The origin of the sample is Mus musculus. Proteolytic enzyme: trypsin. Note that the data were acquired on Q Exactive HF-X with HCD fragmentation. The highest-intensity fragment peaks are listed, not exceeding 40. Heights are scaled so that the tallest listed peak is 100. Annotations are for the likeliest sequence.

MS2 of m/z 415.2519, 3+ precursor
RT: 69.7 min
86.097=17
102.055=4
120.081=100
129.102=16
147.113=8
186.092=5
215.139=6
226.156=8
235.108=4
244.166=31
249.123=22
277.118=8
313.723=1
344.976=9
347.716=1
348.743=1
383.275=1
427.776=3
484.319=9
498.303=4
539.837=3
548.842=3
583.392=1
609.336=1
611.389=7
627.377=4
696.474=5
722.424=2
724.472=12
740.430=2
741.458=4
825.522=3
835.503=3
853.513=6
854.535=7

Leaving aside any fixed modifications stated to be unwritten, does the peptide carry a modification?
No modification to report.

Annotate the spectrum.
86.097 -> immonium L/I, 102.055 -> immonium E, 120.081 -> immonium F, 129.102 -> y1-H2O, 147.113 -> y1, 226.156 -> y2-H2O, 244.166 -> y2, 249.123 -> a2, 277.118 -> b2, 313.723 -> y5^2+, 383.275 -> internal RIL, 427.776 -> y7^2+, 484.319 -> y8^2+, 498.303 -> internal LLDR, 539.837 -> y9-H2O^2+, 548.842 -> y9^2+, 741.458 -> y6

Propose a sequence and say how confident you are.
FELLDRILPK
Estimated confidence: confident

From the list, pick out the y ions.
y1, y2, y5, y6, y7, y8 and y9.

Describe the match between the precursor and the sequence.
Taking 415.2518 as the calculated m/z, the error equals +0.2 ppm.

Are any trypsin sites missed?
1 (after R6).